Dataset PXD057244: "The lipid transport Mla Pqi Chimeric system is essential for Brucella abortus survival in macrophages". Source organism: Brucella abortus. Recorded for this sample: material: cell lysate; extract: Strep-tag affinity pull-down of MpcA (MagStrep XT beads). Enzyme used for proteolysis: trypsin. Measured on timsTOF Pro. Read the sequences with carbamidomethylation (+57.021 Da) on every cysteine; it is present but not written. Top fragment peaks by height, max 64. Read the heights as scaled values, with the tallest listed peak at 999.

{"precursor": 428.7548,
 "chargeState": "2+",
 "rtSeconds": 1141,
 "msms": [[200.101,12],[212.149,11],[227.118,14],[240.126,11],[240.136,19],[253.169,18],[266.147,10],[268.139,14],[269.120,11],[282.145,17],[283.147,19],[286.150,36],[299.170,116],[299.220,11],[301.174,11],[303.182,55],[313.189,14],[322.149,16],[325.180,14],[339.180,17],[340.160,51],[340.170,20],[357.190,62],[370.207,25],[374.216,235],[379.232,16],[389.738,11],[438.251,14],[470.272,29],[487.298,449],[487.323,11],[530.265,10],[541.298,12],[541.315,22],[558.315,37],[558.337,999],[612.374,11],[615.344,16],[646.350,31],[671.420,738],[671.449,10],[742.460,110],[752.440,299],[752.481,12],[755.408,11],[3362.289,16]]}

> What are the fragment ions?
mz,ion
558.34,y5
671.42,y6
487.30,y4
374.22,y3
299.17,b3
742.46,y7
357.19,y3-NH3
303.18,y2
286.15,y2-NH3
470.27,y4-NH3
370.21,b4
541.32,y5-NH3
282.15,b3-NH3
313.19,internal-IAQ
200.10,internal-AQ

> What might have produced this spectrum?
NALAIAQR
Match confidence: 99%

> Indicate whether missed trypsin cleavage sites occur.
No missed cleavages.

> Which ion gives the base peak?
The ion y5 gives the peak at m/z 558.337; it corresponds to the last 5 residues (AIAQR), charge 1+.

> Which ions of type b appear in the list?
b3 and b4.

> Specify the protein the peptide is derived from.
Chaperone protein ClpB (clpB, Q57B27), residues 485 to 492.